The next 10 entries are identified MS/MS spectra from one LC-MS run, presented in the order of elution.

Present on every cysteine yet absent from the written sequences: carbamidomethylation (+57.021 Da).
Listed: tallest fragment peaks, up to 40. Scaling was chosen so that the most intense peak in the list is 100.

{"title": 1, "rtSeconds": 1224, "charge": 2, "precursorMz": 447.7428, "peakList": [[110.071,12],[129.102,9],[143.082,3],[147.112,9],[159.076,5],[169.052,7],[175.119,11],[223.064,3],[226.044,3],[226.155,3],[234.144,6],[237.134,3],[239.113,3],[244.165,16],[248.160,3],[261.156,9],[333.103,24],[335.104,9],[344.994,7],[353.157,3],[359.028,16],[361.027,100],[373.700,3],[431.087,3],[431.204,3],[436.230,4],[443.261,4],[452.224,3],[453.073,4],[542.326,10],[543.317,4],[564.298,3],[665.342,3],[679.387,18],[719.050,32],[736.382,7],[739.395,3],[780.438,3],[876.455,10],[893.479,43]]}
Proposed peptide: NTHVAQPK
Confidence: secure, 99%
Fragment ions:
- H immonium, 110.071
- y1-H2O, 129.102
- y1, 147.112
- y2-H2O, 226.155
- y2, 244.165
- b3, 353.157
- y4, 443.261
- b4, 452.224
- y5, 542.326
- y6, 679.387
- y7, 780.438

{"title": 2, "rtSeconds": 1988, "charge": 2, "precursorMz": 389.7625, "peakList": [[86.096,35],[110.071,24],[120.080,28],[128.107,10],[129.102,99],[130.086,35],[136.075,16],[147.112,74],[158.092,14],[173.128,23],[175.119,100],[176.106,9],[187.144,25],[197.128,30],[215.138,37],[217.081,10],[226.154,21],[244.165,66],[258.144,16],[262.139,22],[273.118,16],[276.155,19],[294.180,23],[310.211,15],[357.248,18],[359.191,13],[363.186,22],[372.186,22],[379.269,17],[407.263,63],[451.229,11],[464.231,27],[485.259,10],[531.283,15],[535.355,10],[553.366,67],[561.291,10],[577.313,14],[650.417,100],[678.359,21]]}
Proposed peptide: KPPVLPK
Confidence: secure, 99%
Fragment ions:
- L/I immonium, 86.096
- y1-H2O, 129.102
- y1-NH3, 130.086
- y1, 147.112
- b2, 226.154
- y2, 244.165
- int(PPV), 294.180
- int(PVL), 310.211
- y3, 357.248
- int(PPVL), 407.263
- b5, 535.355
- y5, 553.366
- y6, 650.417

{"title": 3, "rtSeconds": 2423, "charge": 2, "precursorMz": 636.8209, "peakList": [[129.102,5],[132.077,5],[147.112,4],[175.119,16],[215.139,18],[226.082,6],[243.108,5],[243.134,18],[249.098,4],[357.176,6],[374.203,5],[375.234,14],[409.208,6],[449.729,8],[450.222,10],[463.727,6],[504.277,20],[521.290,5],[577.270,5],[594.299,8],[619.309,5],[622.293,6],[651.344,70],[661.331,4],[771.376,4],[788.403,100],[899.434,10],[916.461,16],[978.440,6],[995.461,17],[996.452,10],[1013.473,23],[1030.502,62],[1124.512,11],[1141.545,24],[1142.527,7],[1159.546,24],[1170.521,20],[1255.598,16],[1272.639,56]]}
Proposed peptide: LENQHFETVR
Confidence: secure, 99%
Fragment ions:
- y1, 175.119
- a2, 215.139
- int(NQ), 243.108
- b2, 243.134
- b3, 357.176
- y3, 375.234
- y7-H2O++, 449.729
- y7-NH3++, 450.222
- y4, 504.277
- a5, 594.299
- b5, 622.293
- y5, 651.344
- y6-NH3, 771.376
- y6, 788.403
- y7-NH3, 899.434
- y7, 916.461
- y8-NH3, 1013.473
- y8, 1030.502
- y9-H2O, 1141.545
- y9-NH3, 1142.527
- y9, 1159.546

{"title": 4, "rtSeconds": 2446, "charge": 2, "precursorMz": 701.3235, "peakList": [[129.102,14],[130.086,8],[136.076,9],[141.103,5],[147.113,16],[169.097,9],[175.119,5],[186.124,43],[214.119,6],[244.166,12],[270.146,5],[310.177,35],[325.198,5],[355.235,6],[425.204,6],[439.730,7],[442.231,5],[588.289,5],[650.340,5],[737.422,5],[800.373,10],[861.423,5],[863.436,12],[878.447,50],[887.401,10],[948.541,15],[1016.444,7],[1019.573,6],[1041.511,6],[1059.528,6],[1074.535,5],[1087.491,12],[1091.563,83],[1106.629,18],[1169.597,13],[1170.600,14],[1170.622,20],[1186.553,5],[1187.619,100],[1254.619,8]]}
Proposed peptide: QSVAESPDEHFR
Confidence: probable, 90%
Fragment ions:
- y1, 175.119
- y4, 588.289
- y6, 800.373
- y7, 887.401
- y8, 1016.444
- y9, 1087.491
- y10, 1186.553

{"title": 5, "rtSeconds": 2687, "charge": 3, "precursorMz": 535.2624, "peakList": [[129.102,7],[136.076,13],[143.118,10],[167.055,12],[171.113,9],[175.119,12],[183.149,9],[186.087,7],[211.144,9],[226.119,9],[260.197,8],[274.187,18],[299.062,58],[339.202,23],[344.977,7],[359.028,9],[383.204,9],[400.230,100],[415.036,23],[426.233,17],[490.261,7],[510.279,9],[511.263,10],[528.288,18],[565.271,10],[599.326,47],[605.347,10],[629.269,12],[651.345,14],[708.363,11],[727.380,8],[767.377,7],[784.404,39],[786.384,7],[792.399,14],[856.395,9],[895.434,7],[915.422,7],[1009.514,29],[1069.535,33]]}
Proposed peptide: VTYHGVEEAQTDVR
Confidence: probable, 90%
Fragment ions:
- Y immonium, 136.076
- y1, 175.119
- y2, 274.187
- y4, 490.261
- b7, 786.384
- b8, 915.422

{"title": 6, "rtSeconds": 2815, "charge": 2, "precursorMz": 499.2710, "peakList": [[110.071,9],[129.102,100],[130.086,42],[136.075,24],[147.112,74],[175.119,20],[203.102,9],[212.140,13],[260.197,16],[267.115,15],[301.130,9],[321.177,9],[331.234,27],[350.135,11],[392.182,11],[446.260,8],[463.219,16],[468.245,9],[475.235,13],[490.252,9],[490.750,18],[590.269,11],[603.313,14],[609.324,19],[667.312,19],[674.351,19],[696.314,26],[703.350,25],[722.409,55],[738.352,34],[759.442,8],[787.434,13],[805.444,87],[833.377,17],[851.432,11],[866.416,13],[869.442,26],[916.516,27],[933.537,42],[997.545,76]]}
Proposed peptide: KM(ox)LYDALK
Confidence: secure, 99%
Fragment ions:
- y1-H2O, 129.102
- y1-NH3, 130.086
- Y immonium, 136.075
- y1, 147.112
- b2-CH4SO, 212.140
- y2, 260.197
- y3, 331.234
- int(YDA), 350.135
- int(LYD), 392.182
- y4, 446.260
- int(LYDA), 463.219
- b5-CH4SO, 603.313
- y5, 609.324
- b5, 667.312
- b6-CH4SO, 674.351
- y6, 722.409
- b6, 738.352
- b7-CH4SO, 787.434
- y7-CH4SO, 805.444
- b7, 851.432
- y7, 869.442

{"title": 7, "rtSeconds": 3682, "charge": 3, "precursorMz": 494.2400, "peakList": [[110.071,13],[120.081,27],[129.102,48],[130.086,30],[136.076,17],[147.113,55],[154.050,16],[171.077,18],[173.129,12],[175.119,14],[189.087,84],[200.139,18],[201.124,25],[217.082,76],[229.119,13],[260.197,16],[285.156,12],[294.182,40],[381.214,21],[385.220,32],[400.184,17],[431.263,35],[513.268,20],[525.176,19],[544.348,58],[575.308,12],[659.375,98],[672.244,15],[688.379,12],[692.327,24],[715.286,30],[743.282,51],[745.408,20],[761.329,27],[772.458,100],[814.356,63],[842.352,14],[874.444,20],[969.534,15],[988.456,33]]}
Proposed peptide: DRLPYSGPEDGFK
Confidence: probable, 90%
Fragment ions:
- F immonium, 120.081
- y1-H2O, 129.102
- y1-NH3, 130.086
- Y immonium, 136.076
- y1, 147.113
- y2, 294.182
- b3, 385.220
- y6, 692.327

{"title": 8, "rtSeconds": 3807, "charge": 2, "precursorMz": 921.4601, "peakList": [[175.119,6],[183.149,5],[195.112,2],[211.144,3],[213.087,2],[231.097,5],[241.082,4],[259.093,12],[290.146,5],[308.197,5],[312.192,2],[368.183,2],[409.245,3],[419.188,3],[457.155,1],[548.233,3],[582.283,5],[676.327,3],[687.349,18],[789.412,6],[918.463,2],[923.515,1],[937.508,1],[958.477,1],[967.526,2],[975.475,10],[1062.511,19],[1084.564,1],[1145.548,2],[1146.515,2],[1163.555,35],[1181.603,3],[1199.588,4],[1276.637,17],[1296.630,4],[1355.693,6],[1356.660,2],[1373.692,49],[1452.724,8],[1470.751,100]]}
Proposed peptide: EELPPITSGELKEEDR
Confidence: secure, 99%
Fragment ions:
- y1, 175.119
- int(LP-CO), 183.149
- int(PP), 195.112
- int(LP), 211.144
- a2, 231.097
- b2-H2O, 241.082
- b2, 259.093
- y2, 290.146
- int(LPP), 308.197
- int(PIT), 312.192
- int(PPIT), 409.245
- y3, 419.188
- y4, 548.233
- y10++, 582.283
- y5, 676.327
- y12++, 687.349
- y6, 789.412
- y7, 918.463
- y8, 975.475
- y9, 1062.511
- y10-H2O, 1145.548
- y10, 1163.555
- y11, 1276.637
- y12-H2O, 1355.693
- y12-NH3, 1356.660
- y12, 1373.692
- y13-H2O, 1452.724
- y13, 1470.751

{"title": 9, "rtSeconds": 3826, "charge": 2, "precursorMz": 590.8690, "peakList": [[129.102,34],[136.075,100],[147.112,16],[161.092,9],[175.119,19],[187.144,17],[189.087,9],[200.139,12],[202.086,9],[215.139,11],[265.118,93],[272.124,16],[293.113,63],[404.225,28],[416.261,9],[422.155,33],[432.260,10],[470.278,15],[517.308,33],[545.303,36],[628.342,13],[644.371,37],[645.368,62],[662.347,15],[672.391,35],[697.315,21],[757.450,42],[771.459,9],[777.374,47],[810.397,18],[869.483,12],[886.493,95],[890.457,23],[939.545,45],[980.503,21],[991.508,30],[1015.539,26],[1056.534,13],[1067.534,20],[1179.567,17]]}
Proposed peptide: KLPAVPESVLK
Confidence: probable, 90%
Fragment ions:
- y1-H2O, 129.102
- y1, 147.112
- y9++, 470.278
- y6, 672.391
- y7, 771.459
- y9, 939.545

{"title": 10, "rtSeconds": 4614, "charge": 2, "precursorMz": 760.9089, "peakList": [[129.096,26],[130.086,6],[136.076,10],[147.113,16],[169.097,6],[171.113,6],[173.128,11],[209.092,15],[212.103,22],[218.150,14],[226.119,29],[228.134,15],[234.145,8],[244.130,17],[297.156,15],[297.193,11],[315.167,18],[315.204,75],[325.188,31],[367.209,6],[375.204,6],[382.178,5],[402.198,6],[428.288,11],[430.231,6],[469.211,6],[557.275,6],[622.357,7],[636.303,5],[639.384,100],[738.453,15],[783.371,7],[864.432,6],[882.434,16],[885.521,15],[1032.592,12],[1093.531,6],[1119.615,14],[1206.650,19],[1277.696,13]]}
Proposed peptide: DKASSFFVPNLPAK
Confidence: secure, 99%
Fragment ions:
- y1-NH3, 130.086
- y1, 147.113
- int(PA), 169.097
- int(PN), 212.103
- y2, 218.150
- b2-H2O, 226.119
- int(NL), 228.134
- b2, 244.130
- b3-H2O, 297.156
- y3-H2O, 297.193
- b3, 315.167
- y3, 315.204
- int(PNL), 325.188
- int(SFF), 382.178
- b4, 402.198
- y4, 428.288
- int(SSFF), 469.211
- y6-NH3, 622.357
- b6, 636.303
- y6, 639.384
- y7, 738.453
- b7, 783.371
- b8-H2O, 864.432
- b8, 882.434
- y8, 885.521
- y9, 1032.592
- b10, 1093.531
- y10, 1119.615
- y11, 1206.650
- y12, 1277.696

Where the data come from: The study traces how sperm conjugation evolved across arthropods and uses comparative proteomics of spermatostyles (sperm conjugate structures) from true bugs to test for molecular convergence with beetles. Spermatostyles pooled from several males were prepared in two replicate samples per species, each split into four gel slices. The sample: organism: Cuerna striata; material: spermatostyles (pooled from several males); extract: SDS-PAGE gel slice, in-gel tryptic digest; fraction: gel slice 2. Digestion of the proteins employed trypsin. Spectra were acquired on Orbitrap Fusion Lumos.